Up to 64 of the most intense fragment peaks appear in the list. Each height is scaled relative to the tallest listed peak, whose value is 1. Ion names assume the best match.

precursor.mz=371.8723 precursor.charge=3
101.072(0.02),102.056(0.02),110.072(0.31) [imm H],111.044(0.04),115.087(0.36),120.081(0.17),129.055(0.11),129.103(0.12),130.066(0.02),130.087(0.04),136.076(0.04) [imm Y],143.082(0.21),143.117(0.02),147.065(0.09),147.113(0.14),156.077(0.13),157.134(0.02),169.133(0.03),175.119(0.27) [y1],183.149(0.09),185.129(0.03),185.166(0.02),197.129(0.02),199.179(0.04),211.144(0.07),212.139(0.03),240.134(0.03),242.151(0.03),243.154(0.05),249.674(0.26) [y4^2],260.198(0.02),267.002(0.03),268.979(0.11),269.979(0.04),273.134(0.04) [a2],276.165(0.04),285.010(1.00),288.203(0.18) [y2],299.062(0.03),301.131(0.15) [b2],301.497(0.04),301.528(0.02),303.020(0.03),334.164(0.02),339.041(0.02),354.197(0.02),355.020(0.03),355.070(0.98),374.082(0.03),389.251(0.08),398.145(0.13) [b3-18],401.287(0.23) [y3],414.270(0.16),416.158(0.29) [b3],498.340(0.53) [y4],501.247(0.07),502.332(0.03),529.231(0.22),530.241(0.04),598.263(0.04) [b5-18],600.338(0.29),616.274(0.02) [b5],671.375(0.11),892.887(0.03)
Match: HYDLSPLIR, near certain, 99%
Modified residues: none
Formula: C51H80N14O14
Theoretical neutral mass: 1112.5978 Da
Bonds covered: 6 of 8
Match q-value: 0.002
Observed mass: 1112.595 Da
Residues whose order the peaks leave open: H1-Y2, L4-S5

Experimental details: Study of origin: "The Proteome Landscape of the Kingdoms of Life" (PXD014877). Recorded for this sample: organism: Gallus gallus; fraction: high-pH fraction 7. The proteins had been digested by trypsin. Measured on Q Exactive (HCD).